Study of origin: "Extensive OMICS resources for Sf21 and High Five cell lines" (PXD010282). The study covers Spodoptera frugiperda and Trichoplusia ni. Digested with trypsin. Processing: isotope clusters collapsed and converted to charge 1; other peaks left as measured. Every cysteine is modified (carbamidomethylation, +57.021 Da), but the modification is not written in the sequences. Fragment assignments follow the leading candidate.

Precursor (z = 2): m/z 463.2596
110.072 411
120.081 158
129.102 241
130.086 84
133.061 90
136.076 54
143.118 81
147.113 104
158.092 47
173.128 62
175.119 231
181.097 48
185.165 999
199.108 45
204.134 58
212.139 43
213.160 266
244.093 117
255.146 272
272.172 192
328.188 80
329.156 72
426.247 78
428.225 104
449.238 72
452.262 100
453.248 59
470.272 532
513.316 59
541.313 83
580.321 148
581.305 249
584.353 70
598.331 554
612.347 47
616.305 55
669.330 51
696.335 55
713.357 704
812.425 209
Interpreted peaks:
175.119 y1 +R
272.172 y2 +P
470.272 y4 +PT
598.331 y5 +Q
713.357 y6 +D
812.425 y7 +V
213.160 b2 +IV
328.188 b3 +D
158.092 y1-NH3
255.146 y2-NH3
452.262 y4-H2O
453.248 y4-NH3
580.321 y5-H2O
581.305 y5-NH3
696.335 y6-NH3
185.165 a2
181.097 int PT-H2O
199.108 int PT
244.093 int DQ
Likeliest peptide: IVDQPTPR (confident, 99%)
Mods: none
Chemical formula: C40H68N12O13
Theoretical neutral mass: 924.5029 Da
Backbone bonds with an ion: 6 of 7
Neutral mass: 924.505 Da
Order not shown by the fragments: P5-T6